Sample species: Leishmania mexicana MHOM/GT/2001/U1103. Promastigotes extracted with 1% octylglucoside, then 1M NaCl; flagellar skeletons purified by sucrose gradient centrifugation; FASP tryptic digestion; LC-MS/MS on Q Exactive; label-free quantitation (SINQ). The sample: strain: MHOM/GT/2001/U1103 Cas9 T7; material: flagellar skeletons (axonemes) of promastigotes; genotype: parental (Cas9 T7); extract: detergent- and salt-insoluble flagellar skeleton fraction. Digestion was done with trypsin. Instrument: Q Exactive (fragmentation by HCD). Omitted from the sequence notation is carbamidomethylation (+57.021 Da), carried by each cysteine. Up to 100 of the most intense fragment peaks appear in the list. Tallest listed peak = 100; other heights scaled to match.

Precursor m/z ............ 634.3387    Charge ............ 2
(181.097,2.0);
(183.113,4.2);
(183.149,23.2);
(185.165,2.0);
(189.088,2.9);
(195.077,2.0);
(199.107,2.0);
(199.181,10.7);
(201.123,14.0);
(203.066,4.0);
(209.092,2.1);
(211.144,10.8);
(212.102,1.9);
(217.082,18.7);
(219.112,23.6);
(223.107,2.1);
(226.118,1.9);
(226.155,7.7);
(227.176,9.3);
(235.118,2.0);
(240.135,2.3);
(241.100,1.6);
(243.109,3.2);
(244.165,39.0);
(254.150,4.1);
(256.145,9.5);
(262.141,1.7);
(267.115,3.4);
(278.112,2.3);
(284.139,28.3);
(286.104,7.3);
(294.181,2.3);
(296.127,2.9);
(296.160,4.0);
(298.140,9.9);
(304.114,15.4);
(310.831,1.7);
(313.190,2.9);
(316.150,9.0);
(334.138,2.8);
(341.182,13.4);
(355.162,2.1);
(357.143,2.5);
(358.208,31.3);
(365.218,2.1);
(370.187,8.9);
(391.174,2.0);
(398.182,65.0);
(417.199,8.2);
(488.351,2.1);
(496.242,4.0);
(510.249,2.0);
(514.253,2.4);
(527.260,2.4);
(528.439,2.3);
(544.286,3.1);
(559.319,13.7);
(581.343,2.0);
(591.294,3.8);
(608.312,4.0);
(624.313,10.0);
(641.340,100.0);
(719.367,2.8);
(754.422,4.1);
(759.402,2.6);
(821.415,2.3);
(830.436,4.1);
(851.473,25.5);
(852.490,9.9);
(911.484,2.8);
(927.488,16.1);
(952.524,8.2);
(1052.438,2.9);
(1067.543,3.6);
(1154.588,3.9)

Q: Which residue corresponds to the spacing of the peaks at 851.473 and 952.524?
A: Subtraction gives 101.051, which matches the residue mass of threonine (T) (101.048).

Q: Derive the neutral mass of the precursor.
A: Multiplying (m/z − 1.00728) by 2 gives a neutral mass of 1266.663 Da.

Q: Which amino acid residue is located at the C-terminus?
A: K (lysine).

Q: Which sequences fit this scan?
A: ISDTPIPWNPK 0.99

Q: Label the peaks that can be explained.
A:
mz,ion
181.097,int(TP-H2O)
183.113,b2-H2O
183.149,int(PI-CO)
189.088,int(DT-CO)
199.107,int(TP)
201.123,b2
203.066,int(SD)
211.144,int(PI)
212.102,int(NP)
217.082,int(DT)
226.155,y2-H2O
244.165,y2
256.145,int(PW-CO)
284.139,int(PW)
286.104,int(SDT-H2O)
298.140,b3-H2O
304.114,int(SDT)
316.150,b3
341.182,y3-NH3
358.208,y3
398.182,int(PWN)
417.199,b4
496.242,b5-H2O
514.253,b5
527.260,y4-NH3
544.286,y4
624.313,y5-NH3
641.340,y5
754.422,y6
851.473,y7
952.524,y8
1067.543,y9
1154.588,y10

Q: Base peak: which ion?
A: m/z: 641.340 | Ion: y5 | Description: the last 5 residues (PWNPK), charge 1+

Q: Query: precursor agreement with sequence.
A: Referenced to the computed m/z of 634.3377, the error is +1.6 ppm.

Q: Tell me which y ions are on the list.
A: y2, y3, y4, y5, y6, y7, y8, y9 and y10.